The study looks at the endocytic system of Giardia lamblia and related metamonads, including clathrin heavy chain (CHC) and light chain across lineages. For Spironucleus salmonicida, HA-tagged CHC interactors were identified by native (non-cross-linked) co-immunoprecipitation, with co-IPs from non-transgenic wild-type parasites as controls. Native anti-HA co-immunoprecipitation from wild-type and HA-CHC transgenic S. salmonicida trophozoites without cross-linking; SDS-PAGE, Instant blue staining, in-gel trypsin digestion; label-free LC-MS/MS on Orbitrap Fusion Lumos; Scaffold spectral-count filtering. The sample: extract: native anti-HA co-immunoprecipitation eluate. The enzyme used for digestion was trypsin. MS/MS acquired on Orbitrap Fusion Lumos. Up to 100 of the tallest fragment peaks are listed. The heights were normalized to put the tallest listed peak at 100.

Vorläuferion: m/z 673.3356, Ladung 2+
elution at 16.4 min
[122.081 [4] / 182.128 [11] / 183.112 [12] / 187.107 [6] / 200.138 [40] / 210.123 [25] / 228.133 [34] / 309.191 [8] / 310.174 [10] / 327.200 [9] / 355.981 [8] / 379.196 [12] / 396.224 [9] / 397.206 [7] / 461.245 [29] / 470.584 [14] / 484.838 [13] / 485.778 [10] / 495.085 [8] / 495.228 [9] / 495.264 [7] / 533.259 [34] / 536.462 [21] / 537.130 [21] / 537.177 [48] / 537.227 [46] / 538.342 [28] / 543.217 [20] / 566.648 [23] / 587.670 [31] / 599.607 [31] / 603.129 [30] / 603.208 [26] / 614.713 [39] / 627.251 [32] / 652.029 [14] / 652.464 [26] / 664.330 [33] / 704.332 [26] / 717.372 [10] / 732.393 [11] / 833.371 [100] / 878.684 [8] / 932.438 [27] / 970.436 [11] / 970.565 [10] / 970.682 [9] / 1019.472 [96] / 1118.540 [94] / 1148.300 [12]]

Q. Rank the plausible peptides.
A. QVVSVEQDQASR (0.99)

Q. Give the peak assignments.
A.
- internal VS, 187.107
- a2, 200.138
- b2-H2O, 210.123
- b2, 228.133
- b3-H2O, 309.191
- b3-NH3, 310.174
- b3, 327.200
- b4-H2O, 396.224
- b4-NH3, 397.206
- y4, 461.245
- precursor-H2O++, 664.330
- y6, 704.332
- y7, 833.371
- y8, 932.438
- y9, 1019.472
- y10, 1118.540

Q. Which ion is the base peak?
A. Ion: y7. m/z: 833.371. Corresponds to the last 7 residues (EQDQASR), charge 1+.